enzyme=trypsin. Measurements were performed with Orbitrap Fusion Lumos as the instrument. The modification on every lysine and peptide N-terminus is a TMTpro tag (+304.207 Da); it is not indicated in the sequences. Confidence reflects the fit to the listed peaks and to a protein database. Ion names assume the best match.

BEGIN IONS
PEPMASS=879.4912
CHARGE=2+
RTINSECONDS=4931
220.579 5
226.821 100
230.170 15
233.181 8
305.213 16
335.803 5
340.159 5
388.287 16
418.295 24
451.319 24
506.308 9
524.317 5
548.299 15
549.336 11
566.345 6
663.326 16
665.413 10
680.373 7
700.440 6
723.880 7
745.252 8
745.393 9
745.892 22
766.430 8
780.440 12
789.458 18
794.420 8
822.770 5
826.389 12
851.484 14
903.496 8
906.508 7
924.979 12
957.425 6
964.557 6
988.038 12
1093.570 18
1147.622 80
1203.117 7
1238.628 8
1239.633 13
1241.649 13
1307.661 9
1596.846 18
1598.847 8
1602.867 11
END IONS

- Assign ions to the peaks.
  305.21 [cleaved tag], 418.30 [b1], 451.32 [y1], 549.34 [b2], 566.35 [y2], 665.41 [y3], 680.37 [b3], 766.43 [a4], 780.44 [y4], 794.42 [b4], 851.48 [y5], 964.56 [y6], 1093.57 [b7], 1307.66 [b9]

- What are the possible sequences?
    LMMNLADVDK, confident, 99%
Probably co-isolated: GADDYMTKPFNPSVFIAR/3 at m/z 879.80, with 506.31 [y4], 548.30 [b3], 663.33 [b4], 789.46 [y7], 826.39 [b5], 903.50 [y8], 957.43 [b6], 1147.62 [y10]